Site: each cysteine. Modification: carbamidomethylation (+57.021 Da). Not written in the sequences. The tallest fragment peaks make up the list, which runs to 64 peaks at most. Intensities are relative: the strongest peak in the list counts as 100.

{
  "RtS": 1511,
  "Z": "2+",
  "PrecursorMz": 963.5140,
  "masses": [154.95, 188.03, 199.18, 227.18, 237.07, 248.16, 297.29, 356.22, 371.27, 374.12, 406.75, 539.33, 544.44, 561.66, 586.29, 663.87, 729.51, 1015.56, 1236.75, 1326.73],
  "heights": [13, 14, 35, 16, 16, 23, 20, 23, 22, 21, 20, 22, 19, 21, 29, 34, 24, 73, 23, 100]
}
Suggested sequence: LIEEDPTIAVTRNPETK, probability 0.90
Chemical formula: C83H140N22O30 | Calculated monoisotopic mass: 1925.0106 Da | Backbone bonds with an ion: 5 of 16 | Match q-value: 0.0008 | Source protein: Elongation factor G (fusA, E6MJ20) | Location: 425-441 | Taxon: Pseudoramibacter alactolyticus | Observed mass: 1925.013 Da
Annotated peaks: 199.18 -> a2 | 227.18 -> b2 | 248.16 -> y2 | 356.22 -> b3 | 374.12 -> int EED | 663.87 -> y12²⁺ | 1015.56 -> y9 | 1326.73 -> y12

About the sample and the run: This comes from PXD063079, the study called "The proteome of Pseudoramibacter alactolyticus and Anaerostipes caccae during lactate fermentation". Organisms in this study: Anaerostipes caccae and Pseudoramibacter alactolyticus. Sample details: material: cells; time: mid-exponential phase. For digestion, trypsin was used. Fragmentation by HCD; spectra measured on Q Exactive.